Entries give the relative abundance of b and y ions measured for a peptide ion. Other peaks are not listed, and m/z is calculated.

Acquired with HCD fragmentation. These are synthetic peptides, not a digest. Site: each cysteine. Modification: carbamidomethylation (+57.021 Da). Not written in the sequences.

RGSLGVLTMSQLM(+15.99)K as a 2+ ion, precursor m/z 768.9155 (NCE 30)
147.113 410 [y1]
294.148 749 [y2]
301.162 40 [b3]
392.737 160 [b8^2+]
407.232 320 [y3]
414.246 60 [b4]
458.258 60 [b9^2+]
501.774 150 [b10^2+]
535.291 80 [y4]
565.803 140 [b11^2+]
570.336 340 [b6]
622.345 330 [b12^2+]
683.420 450 [b7]
695.863 60 [b13^2+]
753.363 110 [y6]
784.468 519 [b8]
854.411 120 [y7]
915.508 490 [b9]
1002.540 300 [b10]
1130.599 999 [b11]
1243.683 739 [b12]
1390.718 180 [b13]

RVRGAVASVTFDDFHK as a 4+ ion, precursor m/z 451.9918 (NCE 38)
147.113 110 [y1]
206.643 10 [b3^2+]
270.672 30 [b5^2+]
284.172 220 [y2]
320.206 90 [b6^2+]
355.725 290 [b7^2+]
399.241 999 [b8^2+]
404.685 20 [y6^2+]
431.240 110 [y3]
448.775 210 [b9^2+]
499.299 90 [b10^2+]
546.267 70 [y4]
630.346 10 [b12^2+]
639.405 10 [b6]
661.294 130 [y5]
687.860 10 [b13^2+]
710.442 30 [b7]
797.474 30 [b8]
808.362 80 [y6]
909.410 30 [y7]

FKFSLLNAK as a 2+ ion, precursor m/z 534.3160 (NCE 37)
147.113 999 [y1]
218.150 190 [y2]
276.171 230 [b2]
332.193 400 [y3]
423.239 160 [b3]
445.277 290 [y4]
460.782 130 [y8^2+]
558.361 90 [y5]
645.393 529 [y6]
792.461 899 [y7]

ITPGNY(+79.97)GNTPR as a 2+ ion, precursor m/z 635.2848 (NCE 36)
175.119 30 [y1]
215.139 50 [b2]
272.172 140 [y2]
373.219 50 [y3]
451.182 10 [y7^2+]
479.693 30 [y8^2+]
487.262 20 [y4]
528.219 999 [y9^2+]
544.284 110 [y5]
578.743 30 [y10^2+]
787.313 80 [y6]
901.356 130 [y7]
958.378 400 [y8]
1055.431 220 [y9]

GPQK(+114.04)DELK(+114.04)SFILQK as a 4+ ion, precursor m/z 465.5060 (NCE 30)
147.113 390 [y1]
155.081 200 [b2]
194.631 70 [y3^2+]
251.173 40 [y4^2+]
263.143 60 [b4^2+]
275.171 340 [y2]
283.140 110 [b3]
320.656 30 [b5^2+]
324.708 20 [y5^2+]
385.177 20 [b6^2+]
388.255 999 [y3]
441.719 20 [b7^2+]
489.293 80 [y7^2+]
501.340 440 [y4]
525.278 190 [b4]
545.835 40 [y8^2+]
562.788 50 [b8^2+]
640.305 120 [b5]
648.408 150 [y5]
735.440 300 [y6]
769.348 140 [b6]
882.432 110 [b7]

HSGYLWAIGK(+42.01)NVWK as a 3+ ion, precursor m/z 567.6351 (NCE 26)
147.113 100 [y1]
225.098 20 [b2]
333.192 100 [y2]
372.677 170 [b6^2+]
387.219 30 [y6^2+]
408.195 100 [b7^2+]
443.761 210 [y7^2+]
445.183 110 [b4]
479.279 30 [y8^2+]
546.303 60 [y4]
558.267 390 [b5]
684.857 30 [b12^2+]
716.409 100 [y5]
744.346 280 [b6]
773.430 999 [y6]
815.383 579 [b7]
886.515 450 [y7]
928.468 50 [b8]
957.552 190 [y8]

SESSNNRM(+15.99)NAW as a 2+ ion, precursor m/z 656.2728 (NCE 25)
205.097 493 [y1]
217.082 444 [b2]
276.134 259 [y2]
304.114 111 [b3]
390.177 25 [y3]
391.146 25 [b4]
461.203 25 [y7^2+]
461.688 25 [b8^2+]
504.719 74 [y8^2+]
518.709 222 [b9^2+]
537.213 136 [y4]
548.235 370 [y9^2+]
554.228 999 [b10^2+]
612.757 25 [y10^2+]
619.232 25 [b6]
693.314 74 [y5]
775.333 74 [b7]
807.357 123 [y6]
921.400 160 [y7]
922.368 136 [b8]
1008.432 210 [y8]
1036.411 259 [b9]
1095.464 444 [y9]
1107.448 444 [b10]

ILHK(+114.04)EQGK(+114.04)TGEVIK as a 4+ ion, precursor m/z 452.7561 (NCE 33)
147.113 879 [y1]
180.136 40 [y3^2+]
227.175 210 [b2]
260.197 569 [y2]
303.690 20 [b4^2+]
323.692 40 [y6^2+]
359.265 350 [y3]
364.234 320 [b3]
368.211 70 [b5^2+]
432.240 90 [b6^2+]
444.761 100 [y7^2+]
460.751 30 [b7^2+]
473.272 30 [y8^2+]
488.308 180 [y4]
545.329 729 [y5]
565.644 230 [y13^3+]
581.820 40 [b8^2+]
606.372 40 [b4]
646.377 999 [y6]
722.891 60 [y11^2+]
725.376 110 [b11^2+]
735.415 130 [b5]
774.910 40 [b12^2+]
863.473 50 [b6]
888.515 60 [y7]
920.495 30 [b7]
945.536 70 [y8]

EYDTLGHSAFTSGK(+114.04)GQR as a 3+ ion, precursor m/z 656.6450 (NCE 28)
175.119 110 [y1]
293.113 80 [b2]
301.672 70 [y4^2+]
303.178 70 [y2]
330.183 120 [y5^2+]
360.199 430 [y3]
373.699 250 [y6^2+]
424.223 190 [y7^2+]
497.757 90 [y8^2+]
602.337 160 [y4]
645.321 300 [y11^2+]
659.358 529 [y5]
673.832 330 [y12^2+]
730.374 370 [y13^2+]
746.390 709 [y6]
780.898 380 [y14^2+]
838.411 999 [y15^2+]
847.438 509 [y7]
919.943 130 [y16^2+]
974.421 110 [b9]
994.506 190 [y8]
1065.544 80 [y9]
1121.490 120 [b10]
1152.576 170 [y10]

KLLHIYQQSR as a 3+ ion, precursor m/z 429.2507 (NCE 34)
175.119 280 [y1]
242.186 30 [b2]
246.668 90 [b4^2+]
262.151 190 [y2]
303.210 20 [b5^2+]
341.169 40 [y5^2+]
355.270 50 [b3]
384.742 20 [b6^2+]
390.210 430 [y3]
397.711 10 [y6^2+]
448.771 30 [b7^2+]
466.241 609 [y7^2+]
492.329 470 [b4]
518.268 699 [y4]
522.783 110 [y8^2+]
579.325 130 [y9^2+]
605.413 70 [b5]
681.331 999 [y5]
768.477 20 [b6]
794.416 370 [y6]
931.474 70 [y7]

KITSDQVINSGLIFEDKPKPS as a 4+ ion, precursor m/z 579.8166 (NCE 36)
106.050 110 [y1]
203.103 999 [y2]
242.186 90 [b2]
273.150 30 [b5^2+]
331.198 60 [y3]
337.179 110 [b6^2+]
343.234 130 [b3]
386.714 50 [b7^2+]
400.711 10 [y7^2+]
428.250 300 [y4]
430.266 40 [b4]
443.256 10 [b8^2+]
474.245 150 [y8^2+]
500.277 10 [b9^2+]
530.787 180 [y9^2+]
543.793 20 [b10^2+]
545.293 290 [b5]
556.345 170 [y5]
572.304 20 [b11^2+]
587.329 50 [y10^2+]
615.840 130 [y11^2+]
659.356 160 [y12^2+]
671.372 140 [y6]
673.352 729 [b6]
716.378 280 [y13^2+]
772.420 629 [b7]
772.920 70 [y14^2+]
800.415 150 [y7]
822.454 10 [y15^2+]
885.504 50 [b8]
947.483 430 [y8]
1060.567 190 [y9]
1173.651 20 [y10]
1230.673 30 [y11]

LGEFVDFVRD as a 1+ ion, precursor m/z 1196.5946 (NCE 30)
171.113 40 [b2]
290.146 40 [y2]
300.155 80 [b3]
447.224 90 [b4]
536.283 999 [y4]
546.292 40 [b5]
651.310 70 [y5]
661.319 80 [b6]
808.388 50 [b7]
897.446 240 [y7]
1063.557 270 [b9]

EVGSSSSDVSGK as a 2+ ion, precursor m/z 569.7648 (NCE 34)
147.113 400 [y1]
204.134 350 [y2]
229.118 130 [b2]
291.166 809 [y3]
390.235 330 [y4]
505.262 200 [y5]
592.294 490 [y6]
679.326 669 [y7]
766.358 689 [y8]
853.390 240 [y9]
910.411 999 [y10]

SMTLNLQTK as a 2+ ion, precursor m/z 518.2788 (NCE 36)
147.113 160 [y1]
219.080 519 [b2]
248.160 420 [y2]
320.127 230 [b3]
376.219 330 [y3]
489.303 410 [y4]
603.346 869 [y5]
716.430 519 [y6]
817.478 999 [y7]